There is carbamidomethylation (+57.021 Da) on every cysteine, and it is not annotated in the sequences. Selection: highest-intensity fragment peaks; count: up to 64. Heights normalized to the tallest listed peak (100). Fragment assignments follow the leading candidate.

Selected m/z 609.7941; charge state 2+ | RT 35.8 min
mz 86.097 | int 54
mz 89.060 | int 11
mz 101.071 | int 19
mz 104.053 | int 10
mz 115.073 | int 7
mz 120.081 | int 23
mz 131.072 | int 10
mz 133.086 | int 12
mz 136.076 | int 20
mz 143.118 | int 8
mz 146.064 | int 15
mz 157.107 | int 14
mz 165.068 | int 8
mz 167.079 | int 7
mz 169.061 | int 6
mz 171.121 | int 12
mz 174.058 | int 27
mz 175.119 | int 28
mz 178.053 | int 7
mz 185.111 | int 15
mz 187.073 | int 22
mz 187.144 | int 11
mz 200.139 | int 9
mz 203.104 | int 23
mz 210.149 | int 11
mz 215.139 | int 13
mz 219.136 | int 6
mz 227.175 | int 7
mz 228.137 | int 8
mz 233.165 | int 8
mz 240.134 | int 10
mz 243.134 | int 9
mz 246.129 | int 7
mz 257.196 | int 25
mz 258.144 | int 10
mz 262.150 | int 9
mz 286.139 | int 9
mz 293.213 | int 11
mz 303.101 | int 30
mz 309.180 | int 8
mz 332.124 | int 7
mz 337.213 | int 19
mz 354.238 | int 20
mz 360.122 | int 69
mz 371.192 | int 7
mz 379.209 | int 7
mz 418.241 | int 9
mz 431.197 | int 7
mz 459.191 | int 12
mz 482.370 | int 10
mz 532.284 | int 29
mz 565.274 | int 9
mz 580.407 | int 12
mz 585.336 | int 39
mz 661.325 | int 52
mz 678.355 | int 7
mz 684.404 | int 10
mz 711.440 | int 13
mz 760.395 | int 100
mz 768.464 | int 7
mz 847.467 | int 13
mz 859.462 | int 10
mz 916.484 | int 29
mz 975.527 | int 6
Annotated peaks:
m/z 175.12: y1 +R
m/z 262.15: y2 +S
m/z 418.24: y4 +GV
m/z 532.28: y5 +N
m/z 661.33: y6 +E
m/z 760.40: y7 +V
m/z 859.46: y8 +V
m/z 916.48: y9 +G
m/z 174.06: b1 +(ac)-M
m/z 303.10: b2 +E
m/z 360.12: b3 +G
m/z 459.19: b4 +V
m/z 157.11: y1-H2O
m/z 146.06: a1
m/z 332.12: a3
m/z 431.20: a4
m/z 169.06: internal-EG-H2O
m/z 187.07: internal-EG
m/z 286.14: internal-EGV
m/z 104.05: imm. M
Candidate peptides:
1. (ac)-MEGVVENGVSR (99%)
PTMs: acetylation on the N-terminus | Chemical formula: C49H83N15O19S | Monoisotopic mass: 1217.5710 Da | Cleavages seen: 9 of 10 | Measured neutral mass: 1217.574 Da | Order not fixed by the main ion series: G8-V9

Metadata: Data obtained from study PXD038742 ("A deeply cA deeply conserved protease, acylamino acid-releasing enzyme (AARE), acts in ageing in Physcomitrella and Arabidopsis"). The study examines the role of acylamino acid-releasing enzymes (AARE), proteases acting on oxidized proteins, in plant ageing in the moss Physcomitrella and in Arabidopsis. Proteomics here covers immunoprecipitations of Citrine-tagged PpAARE isoforms from Physcomitrella protonema to identify the tagged protein and its interaction partners, including other AARE isoforms. Sample details: organism: Physcomitrella patens. Digestion protease: trypsin. Mass spectrometer used: Q Exactive.